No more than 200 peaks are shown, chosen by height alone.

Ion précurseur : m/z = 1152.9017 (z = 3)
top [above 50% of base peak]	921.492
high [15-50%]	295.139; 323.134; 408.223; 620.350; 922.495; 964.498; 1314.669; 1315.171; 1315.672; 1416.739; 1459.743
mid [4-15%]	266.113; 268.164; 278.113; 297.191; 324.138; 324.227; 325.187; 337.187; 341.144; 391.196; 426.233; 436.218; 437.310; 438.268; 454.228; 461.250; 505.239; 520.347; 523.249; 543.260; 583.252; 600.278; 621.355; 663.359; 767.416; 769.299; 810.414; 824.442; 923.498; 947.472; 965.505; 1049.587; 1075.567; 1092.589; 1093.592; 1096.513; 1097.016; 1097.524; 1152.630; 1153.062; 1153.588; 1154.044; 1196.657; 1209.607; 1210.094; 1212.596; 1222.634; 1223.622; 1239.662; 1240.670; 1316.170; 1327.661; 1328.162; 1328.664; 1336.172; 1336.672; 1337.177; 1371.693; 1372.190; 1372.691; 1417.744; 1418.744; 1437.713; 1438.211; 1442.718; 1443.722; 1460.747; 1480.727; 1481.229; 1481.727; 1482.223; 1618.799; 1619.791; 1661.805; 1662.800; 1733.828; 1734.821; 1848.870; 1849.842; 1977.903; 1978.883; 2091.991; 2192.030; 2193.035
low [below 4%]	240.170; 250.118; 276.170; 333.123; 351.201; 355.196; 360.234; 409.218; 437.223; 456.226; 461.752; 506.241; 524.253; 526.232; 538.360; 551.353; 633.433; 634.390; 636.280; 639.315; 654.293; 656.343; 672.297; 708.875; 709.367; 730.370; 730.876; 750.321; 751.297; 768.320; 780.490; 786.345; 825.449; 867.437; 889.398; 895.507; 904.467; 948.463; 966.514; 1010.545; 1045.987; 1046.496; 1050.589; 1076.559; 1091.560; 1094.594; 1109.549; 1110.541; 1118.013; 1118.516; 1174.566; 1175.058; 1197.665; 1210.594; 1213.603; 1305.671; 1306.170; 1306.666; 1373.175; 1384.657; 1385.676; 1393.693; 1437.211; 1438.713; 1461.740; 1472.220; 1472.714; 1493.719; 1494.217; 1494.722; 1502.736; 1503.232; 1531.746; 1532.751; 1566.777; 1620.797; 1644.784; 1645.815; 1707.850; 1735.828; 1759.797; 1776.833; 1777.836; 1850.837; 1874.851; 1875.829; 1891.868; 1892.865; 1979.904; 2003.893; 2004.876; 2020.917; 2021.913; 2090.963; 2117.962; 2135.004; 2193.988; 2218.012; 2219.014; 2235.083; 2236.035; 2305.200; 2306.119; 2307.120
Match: none found

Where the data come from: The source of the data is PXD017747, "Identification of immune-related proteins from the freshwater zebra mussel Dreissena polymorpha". The sample is from Dreissena polymorpha. Enzyme: trypsin. Source instrument: Q Exactive HF.